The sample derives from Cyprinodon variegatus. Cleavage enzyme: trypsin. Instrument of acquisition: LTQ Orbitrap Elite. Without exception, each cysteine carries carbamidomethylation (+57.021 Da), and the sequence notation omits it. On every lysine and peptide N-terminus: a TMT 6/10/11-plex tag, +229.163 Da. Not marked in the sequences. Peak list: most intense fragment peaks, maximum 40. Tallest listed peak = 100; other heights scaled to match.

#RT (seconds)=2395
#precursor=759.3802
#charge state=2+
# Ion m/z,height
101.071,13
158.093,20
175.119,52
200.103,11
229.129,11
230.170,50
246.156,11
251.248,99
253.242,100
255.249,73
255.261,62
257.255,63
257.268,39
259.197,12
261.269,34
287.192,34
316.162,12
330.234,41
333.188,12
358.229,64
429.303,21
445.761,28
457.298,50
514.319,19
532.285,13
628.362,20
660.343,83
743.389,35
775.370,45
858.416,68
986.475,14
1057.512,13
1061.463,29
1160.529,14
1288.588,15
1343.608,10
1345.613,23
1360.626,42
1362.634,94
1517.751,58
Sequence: GAVGNDDQAQSAR (99%)
Modified residues: only the fixed ones
Chemical formula: C57[13C]4H101N20[15N]O24
Bonds covered: 12 of 12
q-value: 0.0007
Taxon: Cyprinodon variegatus
Measured neutral mass: 1516.746 Da
Peptide ends: one end was not made by the enzyme
Order not shown by the fragments: none
Identified fragments: Imm-Q 101.071, y1-NH3 158.093, y1 175.119, QA internal 200.103, y2-NH3 229.129, tag ion 230.170, y2 246.156, a1 259.197, b1 287.192, y3-NH3 316.162, a2 330.234, y3 333.188, b2 358.229, a3 429.303, b3 457.298, b4 514.319, y5 532.285, b5 628.362, y6 660.343, b6 743.389, y7 775.370, b7 858.416, b8 986.475, b9 1057.512, y10 1061.463, y11 1160.529, precursor 1517.751